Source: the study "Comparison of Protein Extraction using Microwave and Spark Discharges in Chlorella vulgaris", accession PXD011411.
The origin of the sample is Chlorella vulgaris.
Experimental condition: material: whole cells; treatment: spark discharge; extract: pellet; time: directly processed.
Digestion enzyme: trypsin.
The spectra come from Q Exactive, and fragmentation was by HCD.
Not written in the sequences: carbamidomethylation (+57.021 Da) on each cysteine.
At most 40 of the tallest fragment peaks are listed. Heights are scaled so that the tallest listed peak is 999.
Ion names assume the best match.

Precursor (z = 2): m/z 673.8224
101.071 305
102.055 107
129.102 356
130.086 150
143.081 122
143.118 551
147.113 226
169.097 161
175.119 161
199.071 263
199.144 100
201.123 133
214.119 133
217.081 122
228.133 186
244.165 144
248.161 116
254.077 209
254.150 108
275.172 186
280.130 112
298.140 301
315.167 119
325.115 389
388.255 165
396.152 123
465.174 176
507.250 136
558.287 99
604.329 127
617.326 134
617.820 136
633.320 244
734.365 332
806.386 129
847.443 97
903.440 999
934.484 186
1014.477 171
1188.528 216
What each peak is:
903.440,y9+
129.102,y1-H2O+
101.071,imm(Q)
298.140,b3-H2O+
199.071,b2-H2O+
147.113,y1+
275.172,y3+
1014.477,y10-NH3+
388.255,y4+
130.086,y1-NH3+
507.250,y10-H2O++
201.123,y2-NH3+
806.386,y8+
604.329,y6+
217.081,b2+
315.167,internal SVQ
102.055,a1+
Candidate: ESVQPSDTDLGAK, high
Calculated mass: 1345.6361 Da | Precursor mass error: -4.4 ppm | Bonds covered: 7 of 12 | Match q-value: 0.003 | Protein's organism: Chlorella vulgaris | Measured neutral mass: 1345.630 Da | Specificity: one end was not made by the enzyme | Residues whose order the peaks leave open: E1-S2, V3-Q4, S6-D7, T8-D9, G11-A12